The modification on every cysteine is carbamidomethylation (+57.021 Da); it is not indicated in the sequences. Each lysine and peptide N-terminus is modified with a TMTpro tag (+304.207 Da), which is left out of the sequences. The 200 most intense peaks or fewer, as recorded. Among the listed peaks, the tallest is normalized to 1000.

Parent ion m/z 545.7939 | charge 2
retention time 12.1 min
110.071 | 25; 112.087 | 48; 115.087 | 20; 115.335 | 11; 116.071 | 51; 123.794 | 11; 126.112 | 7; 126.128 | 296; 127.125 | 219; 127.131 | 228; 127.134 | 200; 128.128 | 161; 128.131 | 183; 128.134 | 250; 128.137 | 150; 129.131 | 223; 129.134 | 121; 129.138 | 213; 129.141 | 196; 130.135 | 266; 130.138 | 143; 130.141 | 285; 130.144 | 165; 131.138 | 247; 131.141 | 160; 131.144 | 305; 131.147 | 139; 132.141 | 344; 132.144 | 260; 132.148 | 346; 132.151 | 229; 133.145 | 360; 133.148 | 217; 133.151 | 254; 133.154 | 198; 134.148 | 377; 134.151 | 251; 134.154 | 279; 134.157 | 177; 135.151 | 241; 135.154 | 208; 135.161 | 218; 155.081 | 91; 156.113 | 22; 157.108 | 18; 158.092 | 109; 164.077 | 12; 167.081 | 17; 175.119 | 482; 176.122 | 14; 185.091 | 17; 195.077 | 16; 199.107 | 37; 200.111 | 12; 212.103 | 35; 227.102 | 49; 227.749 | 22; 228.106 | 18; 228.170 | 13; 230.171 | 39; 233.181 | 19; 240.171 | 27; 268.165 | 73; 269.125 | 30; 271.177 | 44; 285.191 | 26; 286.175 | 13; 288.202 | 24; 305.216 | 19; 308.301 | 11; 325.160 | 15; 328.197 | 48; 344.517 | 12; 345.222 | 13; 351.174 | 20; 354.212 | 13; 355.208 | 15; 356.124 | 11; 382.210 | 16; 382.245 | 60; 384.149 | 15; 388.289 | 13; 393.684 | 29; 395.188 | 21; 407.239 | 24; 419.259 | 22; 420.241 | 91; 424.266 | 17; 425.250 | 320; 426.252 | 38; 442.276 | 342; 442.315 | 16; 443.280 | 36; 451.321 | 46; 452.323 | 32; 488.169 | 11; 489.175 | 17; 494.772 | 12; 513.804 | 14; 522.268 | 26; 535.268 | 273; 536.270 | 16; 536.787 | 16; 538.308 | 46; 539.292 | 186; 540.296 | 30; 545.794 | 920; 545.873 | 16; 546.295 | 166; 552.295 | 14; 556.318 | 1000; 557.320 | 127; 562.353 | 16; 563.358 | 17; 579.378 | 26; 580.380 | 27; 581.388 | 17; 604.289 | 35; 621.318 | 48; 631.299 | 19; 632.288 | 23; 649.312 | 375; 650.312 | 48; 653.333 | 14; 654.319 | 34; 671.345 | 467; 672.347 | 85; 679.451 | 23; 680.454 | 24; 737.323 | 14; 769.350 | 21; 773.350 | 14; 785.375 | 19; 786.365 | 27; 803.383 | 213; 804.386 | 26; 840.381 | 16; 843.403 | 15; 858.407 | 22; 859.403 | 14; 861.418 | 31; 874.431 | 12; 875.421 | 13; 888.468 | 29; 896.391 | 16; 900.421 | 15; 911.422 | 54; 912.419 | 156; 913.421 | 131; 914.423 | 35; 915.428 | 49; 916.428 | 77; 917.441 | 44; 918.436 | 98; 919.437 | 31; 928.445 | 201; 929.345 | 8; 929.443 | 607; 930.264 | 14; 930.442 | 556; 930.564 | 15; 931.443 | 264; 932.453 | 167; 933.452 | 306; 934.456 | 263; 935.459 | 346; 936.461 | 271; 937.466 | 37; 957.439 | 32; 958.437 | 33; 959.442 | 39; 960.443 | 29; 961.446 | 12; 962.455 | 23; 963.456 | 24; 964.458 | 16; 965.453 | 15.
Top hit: DDNPGLR [99%]
Calculated monoisotopic mass: 1089.5739 Da
Error: -0.6 ppm
Bond coverage: 6 of 6
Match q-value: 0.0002
Ion assignments:
| m/z | ion |
|---|---|
| 175.119 | y1 |
| 288.202 | y2 |
| 345.222 | y3 |
| 442.276 | y4 |
| 556.318 | y5 |
| 671.345 | y6 |
| 420.241 | b1 |
| 535.268 | b2 |
| 649.312 | b3 |
| 803.383 | b5 |
| 157.108 | y1-H2O |
| 158.092 | y1-NH3 |
| 271.177 | y2-NH3 |
| 328.197 | y3-NH3 |
| 424.266 | y4-H2O |
| 425.250 | y4-NH3 |
| 539.292 | y5-NH3 |
| 653.333 | y6-H2O |
| 654.319 | y6-NH3 |
| 631.299 | b3-H2O |
| 632.288 | b3-NH3 |
| 785.375 | b5-H2O |
| 621.318 | a3 |
| 536.787 | precursor-H2O 2+ |
| 545.794 | precursor 2+ |
| 155.081 | int. PG |
| 212.103 | int. NP |
| 268.165 | int. PGL |
| 269.125 | int. NPG |
| 382.210 | int. NPGL |
| 384.149 | int. DNPG |
| 112.087 | immonium R-NH3 |
| 305.216 | tag ion |
| 126.128 | tag reporter |
| 127.125 | tag reporter |
| 127.131 | tag reporter |
| 127.134 | tag reporter |
| 128.128 | tag reporter |
| 128.131 | tag reporter |
| 128.134 | tag reporter |
| 128.137 | tag reporter |
| 129.131 | tag reporter |
| 129.134 | tag reporter |
| 129.138 | tag reporter |
| 129.141 | tag reporter |
| 130.135 | tag reporter |
| 130.138 | tag reporter |
| 130.141 | tag reporter |
| 130.144 | tag reporter |
| 131.138 | tag reporter |
| 131.141 | tag reporter |
| 131.144 | tag reporter |
| 131.147 | tag reporter |
| 132.141 | tag reporter |
| 132.144 | tag reporter |
| 132.148 | tag reporter |
| 132.151 | tag reporter |
| 133.145 | tag reporter |
| 133.148 | tag reporter |
| 133.151 | tag reporter |
| 133.154 | tag reporter |
| 134.148 | tag reporter |
| 134.151 | tag reporter |
| 134.154 | tag reporter |
| 134.157 | tag reporter |
| 135.151 | tag reporter |
| 135.154 | tag reporter |
| 135.161 | tag reporter |
| 176.122 | y1 isotope |
| 426.252 | y4-NH3 isotope |
| 443.280 | y4 isotope |
| 536.270 | b2 isotope |
| 540.296 | y5-NH3 isotope |
| 546.295 | precursor 2+ isotope |
| 557.320 | y5 isotope |
| 650.312 | b3 isotope |
| 672.347 | y6 isotope |
| 804.386 | b5 isotope |

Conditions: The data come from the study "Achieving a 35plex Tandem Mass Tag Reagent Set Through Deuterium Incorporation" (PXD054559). This one is from Homo sapiens. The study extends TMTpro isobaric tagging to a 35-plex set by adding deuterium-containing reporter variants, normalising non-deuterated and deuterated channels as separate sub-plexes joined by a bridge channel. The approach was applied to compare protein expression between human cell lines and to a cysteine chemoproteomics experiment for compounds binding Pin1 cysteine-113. Recorded for this sample: material: cells. Digestion was done with trypsin. Precursors were fragmented using HCD.